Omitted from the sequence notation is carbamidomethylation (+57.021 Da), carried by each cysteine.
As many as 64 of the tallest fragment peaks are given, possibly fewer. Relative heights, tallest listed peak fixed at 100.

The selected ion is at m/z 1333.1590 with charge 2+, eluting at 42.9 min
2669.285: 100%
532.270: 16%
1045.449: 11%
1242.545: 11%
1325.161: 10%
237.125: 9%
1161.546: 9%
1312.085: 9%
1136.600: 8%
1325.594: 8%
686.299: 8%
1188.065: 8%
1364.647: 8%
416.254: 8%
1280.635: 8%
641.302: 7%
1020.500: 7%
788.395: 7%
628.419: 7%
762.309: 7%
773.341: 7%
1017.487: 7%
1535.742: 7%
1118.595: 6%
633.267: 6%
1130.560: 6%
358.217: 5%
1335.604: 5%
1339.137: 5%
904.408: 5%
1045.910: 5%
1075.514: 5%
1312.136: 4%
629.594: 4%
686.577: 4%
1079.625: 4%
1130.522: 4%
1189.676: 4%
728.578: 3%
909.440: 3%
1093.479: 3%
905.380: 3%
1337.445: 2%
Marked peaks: 532.270 = y4, 1535.742 = y14, 773.341 = b7, 904.408 = b8, 1017.487 = b9, 1130.560 = b10, 1364.647 = b12
Rank 1: LAAECLDMLIPHVQPGVSSDELDR
Confidence: probable
PTMs: only the fixed ones
Molecular formula: C113H185N31O39S2
Precursor mass error: +5.5 ppm
Intensity explained: 15%
Cleavages seen: 6 of 23
Protein: Methionine aminopeptidase (map, A0A0H3C9X3)
Position in protein: 35-58
Species: Caulobacter vibrioides

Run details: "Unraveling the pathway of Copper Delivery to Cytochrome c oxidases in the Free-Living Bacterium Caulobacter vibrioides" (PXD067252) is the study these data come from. The sample was taken from Caulobacter vibrioides NA1000. Sample details: strain: NA1000; material: whole cells. For digestion, trypsin was used. Note that the instrument was timsTOF Pro.